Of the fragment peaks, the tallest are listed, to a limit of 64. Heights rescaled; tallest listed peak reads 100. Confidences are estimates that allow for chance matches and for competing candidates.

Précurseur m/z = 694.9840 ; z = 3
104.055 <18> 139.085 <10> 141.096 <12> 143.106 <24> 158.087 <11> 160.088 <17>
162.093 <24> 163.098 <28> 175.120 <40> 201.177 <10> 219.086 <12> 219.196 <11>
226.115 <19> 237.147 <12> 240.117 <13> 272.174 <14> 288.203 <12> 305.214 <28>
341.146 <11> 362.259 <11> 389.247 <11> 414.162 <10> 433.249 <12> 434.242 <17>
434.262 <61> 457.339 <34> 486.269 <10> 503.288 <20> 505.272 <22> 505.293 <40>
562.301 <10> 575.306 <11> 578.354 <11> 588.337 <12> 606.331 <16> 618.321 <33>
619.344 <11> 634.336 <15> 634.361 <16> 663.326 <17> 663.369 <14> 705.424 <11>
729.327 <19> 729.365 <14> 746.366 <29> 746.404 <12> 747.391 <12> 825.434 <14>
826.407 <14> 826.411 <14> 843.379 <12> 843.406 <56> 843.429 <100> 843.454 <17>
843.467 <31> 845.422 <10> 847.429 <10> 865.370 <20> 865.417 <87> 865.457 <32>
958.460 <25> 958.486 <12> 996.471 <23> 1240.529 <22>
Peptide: [+304.2054]-EATGSDMEDPQDNTLR (0.99)
Modifications: an iTRAQ 8-plex tag on the N-terminus; Monoisotopic mass: 2081.9478 Da; Matched intensity: 50%; Backbone bonds with an ion: 14 of 15; From protein: AIG1-type G domain-containing protein (LOC123384081, A0ABI8AAK3); Species: Felis catus; Observed mass: 2081.930 Da; Order taken from the database: S5-D6
Peak annotations: {"y7": 843.429, "b6": 865.417, "b1": 434.262, "y1": 175.120, "b2": 505.293, "y5": 618.321, "y6": 746.366, "cleaved tag": 305.214, "y8": 958.460, "b7": 996.471, "b9": 1240.529, "y4": 503.288, "immonium M": 104.055, "b3": 606.331, "y7-18": 825.434, "y7-17": 826.407, "b4": 663.369, "y6-17": 729.365, "b3-18": 588.337, "y2": 288.203, "internal DPQ": 341.146, "a3": 578.354, "y3": 389.247, "y4-17": 486.269}

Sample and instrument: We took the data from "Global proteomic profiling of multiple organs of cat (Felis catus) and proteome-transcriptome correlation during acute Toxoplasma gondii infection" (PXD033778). Sampled organism(s): Felis catus. Proteolysis: trypsin. Data were collected on TripleTOF 5600.